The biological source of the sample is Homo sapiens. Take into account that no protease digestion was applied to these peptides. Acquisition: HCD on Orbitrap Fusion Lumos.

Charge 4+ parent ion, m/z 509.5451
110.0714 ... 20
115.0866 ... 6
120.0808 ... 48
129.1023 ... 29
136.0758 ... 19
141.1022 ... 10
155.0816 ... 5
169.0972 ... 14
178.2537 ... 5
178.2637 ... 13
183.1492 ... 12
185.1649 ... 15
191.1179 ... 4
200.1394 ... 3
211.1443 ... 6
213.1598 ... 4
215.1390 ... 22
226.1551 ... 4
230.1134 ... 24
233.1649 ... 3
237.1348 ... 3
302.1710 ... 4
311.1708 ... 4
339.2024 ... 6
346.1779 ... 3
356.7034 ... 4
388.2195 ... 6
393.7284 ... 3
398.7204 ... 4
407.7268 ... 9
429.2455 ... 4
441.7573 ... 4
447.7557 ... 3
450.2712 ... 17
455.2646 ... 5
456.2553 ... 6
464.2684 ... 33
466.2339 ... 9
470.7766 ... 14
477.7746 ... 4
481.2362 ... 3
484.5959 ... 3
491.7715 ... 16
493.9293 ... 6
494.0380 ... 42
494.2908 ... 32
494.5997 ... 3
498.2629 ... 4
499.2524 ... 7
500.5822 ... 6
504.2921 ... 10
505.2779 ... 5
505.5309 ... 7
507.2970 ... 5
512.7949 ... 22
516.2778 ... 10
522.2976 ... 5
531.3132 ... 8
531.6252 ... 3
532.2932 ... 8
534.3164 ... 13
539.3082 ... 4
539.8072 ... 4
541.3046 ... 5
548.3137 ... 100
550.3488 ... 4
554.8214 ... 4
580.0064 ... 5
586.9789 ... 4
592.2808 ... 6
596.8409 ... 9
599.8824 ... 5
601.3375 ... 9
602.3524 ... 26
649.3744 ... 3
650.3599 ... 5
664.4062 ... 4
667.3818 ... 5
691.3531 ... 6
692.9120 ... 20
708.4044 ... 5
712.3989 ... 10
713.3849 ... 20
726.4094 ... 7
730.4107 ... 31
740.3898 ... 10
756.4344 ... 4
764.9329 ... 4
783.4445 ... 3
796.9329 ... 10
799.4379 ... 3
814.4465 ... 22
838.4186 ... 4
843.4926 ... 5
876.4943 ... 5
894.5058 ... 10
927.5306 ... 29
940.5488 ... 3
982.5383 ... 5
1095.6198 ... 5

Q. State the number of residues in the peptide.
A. It contains 19 residues.

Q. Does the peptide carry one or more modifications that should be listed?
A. None to report.

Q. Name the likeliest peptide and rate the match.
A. KPKDPTFIPAPIQAKTSPV
Probability: 99%

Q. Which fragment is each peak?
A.
215.1390 y2+
302.1710 y3+
531.3132 y5+
602.3524 y6+
730.4107 y7+
843.4926 y8+
940.5488 y9+
470.7766 y9++
554.8214 y11++
226.1551 b2+
667.3818 b6+
814.4465 b7+
407.7268 b7++
927.5306 b8+
464.2684 b8++
512.7949 b9++
1095.6198 b10+
548.3137 b10++
596.8409 b11++
712.3989 y7-H2O+
713.3849 y7-NH3+
356.7034 y7-H2O++
726.4094 y14-H2O++
398.7204 b7-H2O++
455.2646 b8-H2O++
539.3082 b10-H2O++
708.4044 b13-H2O++
141.1022 PA-CO internal
169.0972 PA internal
183.1492 IP-CO internal
200.1394 AK internal
211.1443 IP internal
339.2024 PIQ internal
346.1779 PTF internal
388.2195 AKTS internal
429.2455 QAKT internal
120.0808 imm F
539.8072 b10-H2O++ iso1

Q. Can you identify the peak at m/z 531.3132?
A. You are looking at y5+ at m/z 531.3132, which corresponds to the last 5 residues (KTSPV), charge 1+.